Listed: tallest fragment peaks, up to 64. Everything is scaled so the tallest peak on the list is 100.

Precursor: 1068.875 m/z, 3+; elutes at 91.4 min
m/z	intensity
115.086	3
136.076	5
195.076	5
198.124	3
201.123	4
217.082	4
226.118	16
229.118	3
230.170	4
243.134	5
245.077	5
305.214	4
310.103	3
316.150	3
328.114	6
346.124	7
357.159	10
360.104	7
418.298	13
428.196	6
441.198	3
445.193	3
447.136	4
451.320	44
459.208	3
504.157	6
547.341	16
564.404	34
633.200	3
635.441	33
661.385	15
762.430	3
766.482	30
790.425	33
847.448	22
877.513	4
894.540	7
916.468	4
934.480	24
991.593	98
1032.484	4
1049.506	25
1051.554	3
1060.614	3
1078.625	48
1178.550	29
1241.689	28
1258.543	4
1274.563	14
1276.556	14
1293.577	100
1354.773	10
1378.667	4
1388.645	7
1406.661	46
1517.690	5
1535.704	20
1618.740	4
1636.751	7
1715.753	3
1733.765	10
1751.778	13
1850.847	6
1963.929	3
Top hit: [+304.2071]-LENEGSDEDIETDVLYSPQMALK[+304.2071] [99%]
Formula: C126[13C]14H224N28[15N]4O50S | Calculated monoisotopic mass: 3203.6041 Da | Share of listed intensity explained: 94% | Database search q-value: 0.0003 | Order not shown by the fragments: none
Identified fragments: [(136.076, "Y immonium"), (198.124, "internal PQ-CO"), (201.123, "internal DI-CO"), (217.082, "internal TD"), (226.118, "internal PQ"), (229.118, "internal DI"), (243.134, "internal IE"), (245.077, "internal DE"), (305.214, "intact tag"), (316.150, "internal TDV"), (328.114, "internal ETD-H2O"), (346.124, "internal ETD"), (357.159, "internal PQM"), (360.104, "internal DED"), (418.298, "b1"), (428.196, "internal PQMA"), (445.193, "internal ETDV"), (447.136, "internal SDED"), (451.320, "y1"), (459.208, "internal DIET"), (547.341, "b2"), (564.404, "y2"), (635.441, "y3"), (661.385, "b3"), (762.430, "a4"), (766.482, "y4"), (790.425, "b4"), (847.448, "b5"), (877.513, "y5-NH3"), (894.540, "y5"), (916.468, "b6-H2O"), (934.480, "b6"), (991.593, "y6"), (1032.484, "b7-NH3"), (1049.506, "b7"), (1060.614, "y7-H2O"), (1078.625, "y7"), (1178.550, "b8"), (1241.689, "y8"), (1276.556, "b9-NH3"), (1293.577, "b9"), (1354.773, "y9"), (1378.667, "a10"), (1388.645, "b10-H2O"), (1406.661, "b10"), (1517.690, "b11-H2O"), (1535.704, "b11"), (1618.740, "b12-H2O"), (1636.751, "b12"), (1733.765, "b13-H2O"), (1751.778, "b13"), (1850.847, "b14"), (1963.929, "b15")]

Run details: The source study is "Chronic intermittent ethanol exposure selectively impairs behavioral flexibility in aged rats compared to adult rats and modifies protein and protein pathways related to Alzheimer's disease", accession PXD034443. Species: Rattus norvegicus. Recorded for this sample: material: hippocampus; time: young adult (8 weeks old at start); tmt mix: ethanol gavage and water gavage rats; fraction: 15. The sample was digested using trypsin. The peptides were measured on Q Exactive HF.